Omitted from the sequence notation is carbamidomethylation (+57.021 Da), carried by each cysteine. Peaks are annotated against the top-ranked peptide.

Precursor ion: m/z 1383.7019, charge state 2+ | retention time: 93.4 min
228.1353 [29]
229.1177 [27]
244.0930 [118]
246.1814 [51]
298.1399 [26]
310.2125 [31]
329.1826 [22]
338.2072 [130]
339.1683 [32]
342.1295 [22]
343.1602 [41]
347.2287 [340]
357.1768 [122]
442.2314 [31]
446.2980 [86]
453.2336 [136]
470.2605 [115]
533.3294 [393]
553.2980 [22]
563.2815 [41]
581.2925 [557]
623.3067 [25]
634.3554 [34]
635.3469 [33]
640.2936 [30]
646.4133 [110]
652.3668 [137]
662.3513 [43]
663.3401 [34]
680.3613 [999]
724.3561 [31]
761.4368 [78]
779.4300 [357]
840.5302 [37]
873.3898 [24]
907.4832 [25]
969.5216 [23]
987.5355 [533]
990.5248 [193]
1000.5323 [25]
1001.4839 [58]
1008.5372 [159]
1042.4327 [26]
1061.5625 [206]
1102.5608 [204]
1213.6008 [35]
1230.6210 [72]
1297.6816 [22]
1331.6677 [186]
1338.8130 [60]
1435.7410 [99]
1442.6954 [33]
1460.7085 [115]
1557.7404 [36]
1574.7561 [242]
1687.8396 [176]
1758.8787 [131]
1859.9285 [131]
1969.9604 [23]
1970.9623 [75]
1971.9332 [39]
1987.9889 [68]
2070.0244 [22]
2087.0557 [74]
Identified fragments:
b6 680.3613
b5 581.2925
y9 987.5355
y5 533.3294
b7 779.4300
y3 347.2287
y14 1574.7561
b10-H2O 1061.5625
y10 1102.5608
b9-H2O 990.5248
y12 1331.6677
y15 1687.8396
b9 1008.5372
a6 652.3668
b4 453.2336
y16 1758.8787
y17 1859.9285
b3 338.2072
int. IDQ 357.1768
int. DQ 244.0930
int. LIDQ 470.2605
y13 1460.7085
y6 646.4133
b13 1435.7410
y4 446.2980
y7 761.4368
y18-NH3 1970.9623
y19 2087.0557
y11 1230.6210
y18 1987.9889
y2 246.1814
b6-H2O 662.3513
int. DQV 343.1602
b5-H2O 563.2815
y14-NH3 1557.7404
y11-NH3 1213.6008
b6-NH3 663.3401
y13-H2O 1442.6954
int. DQVV 442.2314
a3 310.2125
int. QV 228.1353
int. ID 229.1177
b8 907.4832
y18-H2O 1969.9604
y9-H2O 969.5216
int. DPE 342.1295
y19-NH3 2070.0244
int. VQT 329.1826
a5 553.2980
Best hit: [-17.0265]-QLIDQVVQTALNETQDPEDISVTVK (confidence 0.99)
Bonds covered: 20 of 24; Residues whose order the peaks leave open: Q1-I3, P17-E18, V24-K25

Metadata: The sample is from Psylliodes chrysocephalus. Experimental condition: material: whole body, adult females (pool of 4). Cleaved with trypsin. These are HCD spectra acquired on Q Exactive.